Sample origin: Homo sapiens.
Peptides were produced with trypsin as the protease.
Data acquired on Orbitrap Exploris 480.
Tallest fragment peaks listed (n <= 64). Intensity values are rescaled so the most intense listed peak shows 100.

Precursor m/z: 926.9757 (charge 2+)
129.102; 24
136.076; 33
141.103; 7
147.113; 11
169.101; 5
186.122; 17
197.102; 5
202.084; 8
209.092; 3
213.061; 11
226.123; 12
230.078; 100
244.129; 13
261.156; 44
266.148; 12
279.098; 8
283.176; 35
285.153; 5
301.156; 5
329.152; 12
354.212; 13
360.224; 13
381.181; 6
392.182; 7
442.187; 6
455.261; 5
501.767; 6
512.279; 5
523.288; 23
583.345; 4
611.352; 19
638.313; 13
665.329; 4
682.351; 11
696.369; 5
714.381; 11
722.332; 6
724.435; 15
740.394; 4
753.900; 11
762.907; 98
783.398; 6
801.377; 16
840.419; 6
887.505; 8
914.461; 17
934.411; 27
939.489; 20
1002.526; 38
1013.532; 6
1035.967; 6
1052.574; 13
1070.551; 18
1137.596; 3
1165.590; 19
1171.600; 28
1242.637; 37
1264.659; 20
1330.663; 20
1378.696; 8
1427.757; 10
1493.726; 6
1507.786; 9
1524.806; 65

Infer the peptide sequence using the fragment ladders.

Precursor m/z 926.9757, charge 2+, neutral mass 1851.937 Da.

y series, read from the C-terminus, beginning at water plus a proton (19.018):
y1 147.113: +128.095 = K
y2 261.156: +114.043 = N
y3 360.224: +99.068 = V
y4 523.288: +163.064 = Y
y5 638.313: +115.025 = D
y6 801.377: +163.064 = Y
y7 914.461: +113.084 = L/I
y8 1013.532: +99.071 = V
y9 1070.551: +57.019 = G
y10 1171.600: +101.049 = T
y11 1242.637: +71.037 = A
y12 1427.757: +185.120 = K(+57.02)
y13 1524.806: +97.049 = P
Going from the last y ion to the whole peptide (MH+): 328.14 = a stretch that the mass alone does not identify

Reading from the N-terminal end, the b series starts at a proton (1.007):
b2 230.078: +229.071 = perhaps D + N (order unknown)
b? 682.351: +452.273 = a stretch that the mass alone does not identify
b? 783.398: +101.047 = T
b? 840.419: +57.021 = G
b? 939.489: +99.070 = V
b? 1052.574: +113.085 = L/I
b? 1330.663: +278.089 = perhaps D + Y, or F + M, or M + M(+15.99) (order unknown)
b? 1493.726: +163.063 = Y
End of the b ladder to MH+ - H2O: 341.21 = a stretch that the mass alone does not identify

Between the cleavages of b 230.078 and y 1524.806, by the precursor mass: 99.07 = V

Reading, N- to C-terminus: [gap 229.071]VPK(cam)ATGVLYDYVNK (unresolved stretches are given as masses). L = Leu or Ile.

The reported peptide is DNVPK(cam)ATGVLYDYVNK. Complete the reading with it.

Gap 229.071 -> DN (229.070)
Whole peptide: calculated 1851.937 Da, measured 1851.937.

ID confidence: fairly high
Marked peaks: 147.113 = y1 | 261.156 = y2 | 360.224 = y3 | 523.288 = y4 | 638.313 = y5 | 801.377 = y6 | 914.461 = y7 | 1013.532 = y8 | 1070.551 = y9 | 1171.600 = y10 | 1242.637 = y11 | 1427.757 = y12 | 714.381 = y12++ | 1524.806 = y13 | 762.907 = y13++ | 230.078 = b2 | 682.351 = b6 | 783.398 = b7 | 840.419 = b8 | 939.489 = b9 | 1052.574 = b10 | 1330.663 = b12 | 1493.726 = b13 | 129.102 = y1-H2O | 244.129 = y2-NH3 | 1507.786 = y13-NH3 | 753.900 = y13-H2O++ | 665.329 = b6-NH3 | 202.084 = a2 | 279.098 = internal-YD | 283.176 = internal-PK(cam) | 354.212 = internal-PK(cam)A | 392.182 = internal-LYD | 455.261 = internal-PK(cam)AT | 512.279 = internal-PK(cam)ATG | 611.352 = internal-PK(cam)ATGV | 136.076 = immonium Y